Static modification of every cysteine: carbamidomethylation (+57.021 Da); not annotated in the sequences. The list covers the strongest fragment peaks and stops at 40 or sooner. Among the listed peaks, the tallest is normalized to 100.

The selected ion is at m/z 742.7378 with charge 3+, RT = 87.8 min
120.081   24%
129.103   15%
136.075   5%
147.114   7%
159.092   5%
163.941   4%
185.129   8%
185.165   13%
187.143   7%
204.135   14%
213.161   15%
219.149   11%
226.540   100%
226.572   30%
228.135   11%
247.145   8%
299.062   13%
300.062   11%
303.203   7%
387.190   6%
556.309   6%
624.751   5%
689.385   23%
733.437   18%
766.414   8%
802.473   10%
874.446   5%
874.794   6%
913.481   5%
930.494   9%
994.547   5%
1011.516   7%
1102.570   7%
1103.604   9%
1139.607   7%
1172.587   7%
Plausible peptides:
1. LATLGGAEALNLGDQIGSIEVGK | 90%
PTMs: none
Molecular formula: C96H164N26O34
Mass error: +0.6 ppm
Matched intensity: 22%
Backbone bonds with an ion: 7 of 22
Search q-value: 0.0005
From protein: Amidohydrolase-related domain-containing protein (FOMPIDRAFT_85725, S8E1X4)
Position in protein: 361-383
Neutral mass: 2225.192 Da
Ion assignments: 129.103 y1-H2O, 147.114 y1, 185.129 b2, 204.135 y2, 303.203 y3, 689.385 y7, 766.414 b9-H2O, 802.473 y8, 1102.570 y11

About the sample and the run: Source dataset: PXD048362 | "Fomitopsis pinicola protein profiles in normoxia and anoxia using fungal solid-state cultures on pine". Sample organism: Fomitopsis pinicola. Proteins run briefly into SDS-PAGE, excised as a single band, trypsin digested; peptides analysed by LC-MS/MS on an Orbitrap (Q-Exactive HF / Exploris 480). Digest: trypsin. The instrument used was Orbitrap Exploris 480.